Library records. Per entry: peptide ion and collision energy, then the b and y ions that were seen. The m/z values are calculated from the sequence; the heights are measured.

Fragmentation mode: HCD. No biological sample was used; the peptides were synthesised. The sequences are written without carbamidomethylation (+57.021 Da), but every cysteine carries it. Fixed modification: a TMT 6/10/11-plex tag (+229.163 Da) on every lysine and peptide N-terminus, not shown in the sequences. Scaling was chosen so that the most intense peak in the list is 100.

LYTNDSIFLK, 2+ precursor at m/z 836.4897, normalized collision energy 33
```text
343.254 ... 99 "b1"
376.276 ... 100 "y1"
489.360 ... 38 "y2"
506.318 ... 46 "b2"
607.365 ... 21 "b3"
636.428 ... 50 "y3"
721.408 ... 9 "b4"
749.512 ... 8 "y4"
836.435 ... 40 "b5"
923.467 ... 21 "b6"
951.571 ... 7 "y6"
1036.551 ... 17 "b7"
1065.614 ... 9 "y7"
1166.662 ... 12 "y8"
1183.620 ... 11 "b8"
1296.704 ... 4 "b9"
1329.725 ... 7 "y9"
```

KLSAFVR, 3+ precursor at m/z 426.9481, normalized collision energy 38
```text
175.119 ... 94 "y1"
274.187 ... 5 "y2"
294.218 ... 20 "b1++"
350.760 ... 12 "b2++"
394.276 ... 44 "b3++"
421.256 ... 5 "y3"
429.794 ... 100 "b4++"
492.293 ... 7 "y4"
503.328 ... 66 "b5++"
552.863 ... 18 "b6++"
579.325 ... 17 "y5"
587.428 ... 4 "b1"
692.409 ... 21 "y6"
858.581 ... 5 "b4"
```

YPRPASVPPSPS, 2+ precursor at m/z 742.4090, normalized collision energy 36
```text
203.103 ... 76 "y2"
290.135 ... 5 "y3"
387.187 ... 10 "y4"
393.234 ... 26 "b1"
451.258 ... 14 "b6++"
484.240 ... 100 "y5"
500.793 ... 20 "b7++"
549.319 ... 74 "b8++"
597.845 ... 24 "b9++"
641.361 ... 42 "b10++"
646.387 ... 9 "b3"
689.888 ... 4 "b11++"
814.477 ... 2 "b5"
838.430 ... 2 "y9"
901.509 ... 19 "b6"
1000.578 ... 60 "b7"
1091.584 ... 41 "y11"
1097.630 ... 3 "b8"
1194.683 ... 1 "b9"
1281.715 ... 31 "b10"
```

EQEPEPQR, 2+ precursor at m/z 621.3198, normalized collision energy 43
```text
175.119 ... 90 "y1"
303.178 ... 5 "y2"
359.213 ... 53 "b1"
400.230 ... 100 "y3"
487.271 ... 57 "b2"
529.273 ... 3 "y4"
616.314 ... 91 "b3"
626.326 ... 62 "y5"
713.367 ... 18 "b4"
755.368 ... 5 "y6"
842.409 ... 41 "b5"
883.427 ... 15 "y7"
```

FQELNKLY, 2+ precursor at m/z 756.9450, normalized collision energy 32
```text
377.239 ... 35 "b1"
505.297 ... 24 "b2"
609.866 ... 89 "b6++"
634.340 ... 48 "b3"
652.423 ... 52 "y3"
666.408 ... 100 "b7++"
747.424 ... 33 "b4"
766.466 ... 36 "y4"
861.467 ... 26 "b5"
879.550 ... 39 "y5"
1008.593 ... 24 "y6"
1136.651 ... 38 "y7"
```

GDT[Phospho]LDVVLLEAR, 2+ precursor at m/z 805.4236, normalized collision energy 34
```text
175.119 ... 57 "y1"
246.156 ... 100 "y2"
287.192 ... 10 "b1"
375.199 ... 15 "y3"
402.219 ... 75 "b2"
488.283 ... 10 "y4"
583.233 ... 12 "b3"
601.367 ... 14 "y5"
700.435 ... 18 "y6"
799.504 ... 81 "y7"
811.344 ... 31 "b5"
910.412 ... 21 "b6"
914.531 ... 24 "y8"
1009.480 ... 19 "b7"
1027.615 ... 73 "y9"
1122.565 ... 12 "b8"
```

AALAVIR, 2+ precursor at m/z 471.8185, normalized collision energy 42
```text
175.119 ... 85 "y1"
288.203 ... 8 "y2"
301.207 ... 19 "b1"
372.244 ... 32 "b2"
387.271 ... 4 "y3"
458.309 ... 6 "y4"
485.328 ... 54 "b3"
556.366 ... 100 "b4"
571.393 ... 5 "y5"
642.430 ... 8 "y6"
655.434 ... 27 "b5"
```

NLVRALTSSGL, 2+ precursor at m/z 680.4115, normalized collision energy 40
```text
132.102 ... 44 "y1"
189.123 ... 70 "y2"
276.155 ... 27 "y3"
344.213 ... 83 "b1"
363.187 ... 10 "y4"
392.256 ... 25 "b5++"
448.798 ... 17 "b6++"
457.297 ... 100 "b2"
464.235 ... 5 "y5"
499.321 ... 22 "b7++"
542.837 ... 25 "b8++"
556.366 ... 70 "b3"
586.353 ... 27 "b9++"
614.864 ... 41 "b10++"
712.467 ... 8 "b4"
783.504 ... 6 "b5"
804.457 ... 16 "y8"
896.588 ... 10 "b6"
903.526 ... 25 "y9"
997.636 ... 6 "b7"
1016.610 ... 29 "y10"
1084.668 ... 6 "b8"
1171.700 ... 5 "b9"
```

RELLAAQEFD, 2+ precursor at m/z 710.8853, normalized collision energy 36
```text
134.045 ... 9 "y1"
281.113 ... 27 "y2"
386.271 ... 5 "b1"
406.763 ... 21 "b5++"
442.282 ... 22 "b6++"
506.311 ... 74 "b7++"
515.314 ... 6 "b2"
570.832 ... 100 "b8++"
628.398 ... 7 "b3"
644.367 ... 14 "b9++"
741.482 ... 10 "b4"
812.519 ... 18 "b5"
883.556 ... 27 "b6"
1011.615 ... 16 "b7"
1140.657 ... 18 "b8"
```

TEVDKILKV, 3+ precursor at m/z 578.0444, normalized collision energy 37
```text
331.218 ... 11 "b1"
460.260 ... 17 "b2"
475.344 ... 17 "y2"
516.310 ... 17 "b5++"
529.889 ... 100 "y5++"
559.329 ... 10 "b3"
572.853 ... 21 "b6++"
587.402 ... 13 "y6++"
588.428 ... 23 "y3"
629.395 ... 16 "b7++"
636.936 ... 16 "y7++"
674.356 ... 48 "b4"
701.458 ... 16 "y8++"
1144.698 ... 1 "b6"
1257.782 ... 1 "b7"
```

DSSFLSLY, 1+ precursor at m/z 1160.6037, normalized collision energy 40
```text
182.081 ... 1 "y1"
295.165 ... 2 "y2"
345.197 ... 50 "b1"
432.229 ... 40 "b2"
519.261 ... 100 "b3"
666.330 ... 86 "b4"
779.414 ... 36 "b5"
866.446 ... 21 "b6"
979.530 ... 2 "b7"
```

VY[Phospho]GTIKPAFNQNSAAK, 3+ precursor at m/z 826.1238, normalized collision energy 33
```text
329.239 ... 24 "b1"
376.276 ... 29 "y1"
447.313 ... 23 "y2"
518.350 ... 15 "y3"
572.268 ... 7 "b2"
600.843 ... 100 "b6++"
605.382 ... 21 "y4"
638.846 ... 18 "y10++"
649.370 ... 4 "b7++"
684.888 ... 23 "b8++"
719.425 ... 24 "y5"
730.337 ... 5 "b4"
758.422 ... 26 "b9++"
815.444 ... 31 "b10++"
817.475 ... 33 "y11++"
843.422 ... 10 "b5"
847.484 ... 14 "y6"
874.017 ... 6 "y12++"
879.473 ... 19 "b11++"
936.495 ... 15 "b12++"
953.052 ... 9 "y14++"
961.526 ... 18 "y7"
980.011 ... 6 "b13++"
1015.529 ... 4 "b14++"
1051.048 ... 12 "b15++"
1074.566 ... 13 "y15++"
1108.595 ... 13 "y8"
1200.679 ... 14 "b6"
1276.685 ... 37 "y10"
```